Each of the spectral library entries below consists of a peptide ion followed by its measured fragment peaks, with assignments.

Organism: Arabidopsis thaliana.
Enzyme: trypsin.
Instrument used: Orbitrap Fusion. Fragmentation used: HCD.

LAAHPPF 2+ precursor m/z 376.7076
```
360.191; 999 "y3+",
86.096; 888 "imm(L/I)",
263.139; 421 "y2+",
110.071; 192 "imm(H)",
280.140; 175 "int AAH",
157.134; 143 "a2+",
70.065; 123 "imm(P)",
235.119; 71 "int HP",
185.128; 51 "b2+",
262.130; 49,
120.081; 49 "imm(F)",
639.322; 49 "y6+",
479.238; 39 "y4-H2O+",
209.103; 38 "int AH",
181.109; 30 "int AH-CO",
195.112; 30 "int PP",
181.626; 26,
393.224; 24 "b4+",
497.249; 23 "y4+",
178.134; 23,
126.055; 22,
263.113; 22,
365.229; 20 "a4+",
166.086; 17 "y1+",
175.119; 16,
615.299; 16,
334.148; 15,
272.171; 15,
213.123; 13,
167.118; 13 "b2-H2O+",
306.158; 12 "int AHP",
288.201; 12,
568.294; 11 "y5+",
84.081; 11,
74.060; 11
```
Match probability: 0.99